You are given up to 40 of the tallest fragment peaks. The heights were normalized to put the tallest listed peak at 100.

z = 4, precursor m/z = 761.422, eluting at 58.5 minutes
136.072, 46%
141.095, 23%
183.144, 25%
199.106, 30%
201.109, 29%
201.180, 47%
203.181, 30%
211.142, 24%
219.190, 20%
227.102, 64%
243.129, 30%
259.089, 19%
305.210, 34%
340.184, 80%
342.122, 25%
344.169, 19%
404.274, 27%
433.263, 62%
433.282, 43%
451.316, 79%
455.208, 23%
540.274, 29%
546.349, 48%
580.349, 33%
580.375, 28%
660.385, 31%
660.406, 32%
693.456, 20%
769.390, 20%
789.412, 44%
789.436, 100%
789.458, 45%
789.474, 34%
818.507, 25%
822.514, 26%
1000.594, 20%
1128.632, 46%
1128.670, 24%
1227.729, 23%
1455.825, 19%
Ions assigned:
y1 +K(+304.21): 451.316
y3 +LE: 693.456
b1 +(+304.21)-Q: 433.263
b2 +L: 546.349
b3 +N: 660.406
b4 +E: 789.436
b7 +PLE: 1128.632
b10 +VID: 1455.825
y7-H2O 2+: 580.349
Leading candidate: (+304.21)-QLNEPLEVIDPEIAEIIELEK(+304.21) - high, 90%
PTMs: an iTRAQ 8-plex tag on the N-terminus and an iTRAQ 8-plex tag on K21; Elemental formula: C123[13C]14H228N30[15N]2O44; Calculated mass: 3041.6998 Da; Backbone bonds with an ion: 8 of 20; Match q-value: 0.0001; Stretches of unproven order: P5-E7, V8-D10, P11-E18, L19-E20

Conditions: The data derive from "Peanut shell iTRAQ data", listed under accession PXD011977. The sample was taken from Arachis hypogaea. The sample: run type: fraction series; material: shell; extract: high-pH reversed-phase peptide fraction; itraq channels: mixed treatment conditions. Proteins were digested with trypsin. Mass spectrometer: TripleTOF 5600.